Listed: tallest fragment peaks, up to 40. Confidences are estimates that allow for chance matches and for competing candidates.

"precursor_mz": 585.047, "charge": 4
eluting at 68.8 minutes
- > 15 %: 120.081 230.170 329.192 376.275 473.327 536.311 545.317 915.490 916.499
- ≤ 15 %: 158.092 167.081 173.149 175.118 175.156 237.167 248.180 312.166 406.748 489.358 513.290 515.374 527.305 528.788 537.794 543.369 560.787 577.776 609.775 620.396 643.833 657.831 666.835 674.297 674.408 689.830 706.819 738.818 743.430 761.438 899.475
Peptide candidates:
#1 [TMT6plex]-SM[Oxidation]DK[TMT6plex]S[Phospho]DEELQFPK[TMT6plex] (confidence 0.65)
#2 [TMT6plex]-S[Phospho]M[Oxidation]DK[TMT6plex]SDEELQFPK[TMT6plex] (confidence 0.35)
Protein match: Protein spire homolog 1 (SPIRE1, Q08AE8)
Interpreted peaks, assuming the first:
immonium F	120.08
intact tag	230.17
y2++	237.17
y1	376.28
y2	473.33
b6-H3PO4++	560.79
b6++	609.78
y3	620.40
b7++	674.30
b8-H3PO4++	689.83
b8++	738.82

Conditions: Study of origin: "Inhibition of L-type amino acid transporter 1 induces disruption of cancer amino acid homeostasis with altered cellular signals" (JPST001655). The sample was taken from Homo sapiens. Experimental condition: material: biliary tract cancer cells; strain: KKU-100; time: 15 min; extract: Fe(III)-IMAC phosphopeptide enrichment. The protease used was trypsin. Instrument for these spectra: Q Exactive.